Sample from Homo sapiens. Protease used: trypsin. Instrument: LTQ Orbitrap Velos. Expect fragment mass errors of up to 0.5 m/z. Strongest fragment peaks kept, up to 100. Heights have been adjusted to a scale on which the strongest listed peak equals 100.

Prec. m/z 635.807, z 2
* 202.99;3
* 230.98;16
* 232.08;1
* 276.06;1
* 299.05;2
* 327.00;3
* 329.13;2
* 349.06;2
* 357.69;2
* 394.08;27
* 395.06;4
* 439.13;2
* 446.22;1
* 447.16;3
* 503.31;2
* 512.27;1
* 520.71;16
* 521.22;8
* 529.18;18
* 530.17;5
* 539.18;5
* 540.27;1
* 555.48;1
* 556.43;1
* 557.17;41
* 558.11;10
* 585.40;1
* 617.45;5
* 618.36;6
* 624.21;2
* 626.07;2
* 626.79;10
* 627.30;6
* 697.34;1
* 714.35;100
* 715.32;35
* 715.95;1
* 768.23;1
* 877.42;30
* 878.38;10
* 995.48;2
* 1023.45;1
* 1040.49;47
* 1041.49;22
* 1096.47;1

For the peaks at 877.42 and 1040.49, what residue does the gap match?
The difference is 163.07, which corresponds to tyrosine (Y), residue mass 163.06.

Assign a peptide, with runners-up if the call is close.
TEYYPNGGLTR 0.99

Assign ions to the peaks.
202.99 [a2+], 230.98 [b2+], 394.08 [b3+], 395.06 [b3+ isotope], 439.13 [y8++], 446.22 [y4+], 520.71 [y9++], 529.18 [a4+], 539.18 [b4-H2O+], 540.27 [b4-H2O+ isotope], 557.17 [b4+], 558.11 [b4+ isotope], 617.45 [y6+], 626.79 [precursor-H2O++], 714.35 [y7+], 715.32 [y7+ isotope], 877.42 [y8+], 878.38 [y8+ isotope], 995.48 [b9+], 1040.49 [y9+], 1041.49 [y9+ isotope], 1096.47 [b10+]